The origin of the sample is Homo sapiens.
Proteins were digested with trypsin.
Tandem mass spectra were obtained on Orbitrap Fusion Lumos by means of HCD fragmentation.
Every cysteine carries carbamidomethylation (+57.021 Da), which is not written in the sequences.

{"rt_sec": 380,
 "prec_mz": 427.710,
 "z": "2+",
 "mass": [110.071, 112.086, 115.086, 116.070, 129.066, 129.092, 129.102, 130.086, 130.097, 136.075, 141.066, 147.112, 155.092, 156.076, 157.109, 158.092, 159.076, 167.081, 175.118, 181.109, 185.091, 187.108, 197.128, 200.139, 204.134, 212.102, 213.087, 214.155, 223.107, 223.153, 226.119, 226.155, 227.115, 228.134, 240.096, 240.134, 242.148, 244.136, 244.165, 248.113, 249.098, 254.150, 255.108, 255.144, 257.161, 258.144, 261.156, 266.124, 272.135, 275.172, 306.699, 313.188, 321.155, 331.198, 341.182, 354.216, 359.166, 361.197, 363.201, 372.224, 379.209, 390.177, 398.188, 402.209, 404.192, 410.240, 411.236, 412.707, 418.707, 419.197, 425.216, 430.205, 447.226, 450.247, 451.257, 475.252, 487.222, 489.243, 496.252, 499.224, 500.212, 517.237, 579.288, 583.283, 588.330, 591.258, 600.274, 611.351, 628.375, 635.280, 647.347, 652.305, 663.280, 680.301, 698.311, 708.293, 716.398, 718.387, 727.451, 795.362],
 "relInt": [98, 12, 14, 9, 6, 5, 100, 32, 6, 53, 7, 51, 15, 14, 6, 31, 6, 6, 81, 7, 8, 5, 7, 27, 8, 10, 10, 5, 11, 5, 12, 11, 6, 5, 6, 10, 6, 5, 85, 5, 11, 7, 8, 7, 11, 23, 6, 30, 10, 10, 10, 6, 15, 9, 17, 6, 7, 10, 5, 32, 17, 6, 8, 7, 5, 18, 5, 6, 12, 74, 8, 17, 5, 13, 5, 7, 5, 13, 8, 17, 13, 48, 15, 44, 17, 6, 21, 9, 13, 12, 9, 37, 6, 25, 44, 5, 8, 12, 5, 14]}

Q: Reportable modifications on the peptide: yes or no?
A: None.

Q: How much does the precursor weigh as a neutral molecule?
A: 853.405 Da = 2 × (m/z − 1.00728).

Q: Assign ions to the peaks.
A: 112.086: Imm-R-NH3 | 136.075: Imm-Y | 157.109: y1-H2O | 158.092: y1-NH3 | 175.118: y1 | 255.108: b2-NH3 | 272.135: b2 | 321.155: y2-NH3 | 359.166: b3 | 402.209: a4 | 418.707: precursor-H2O²⁺ | 419.197: precursor-NH3²⁺ | 425.216: y3 | 430.205: b4 | 489.243: a5 | 496.252: y4 | 499.224: b5-H2O | 500.212: b5-NH3 | 517.237: b5 | 583.283: y5 | 652.305: a6 | 680.301: b6 | 698.311: y6

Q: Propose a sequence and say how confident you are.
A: RDSASYR (confident, 99%)
Apparently also in the isolation window: HQLAEQK [z=2] - 147.112: y1 | 266.124: b2 | 275.172: y2 | 379.209: b3 | 450.247: b4 | 475.252: y4 | 579.288: b5 | 716.398: y6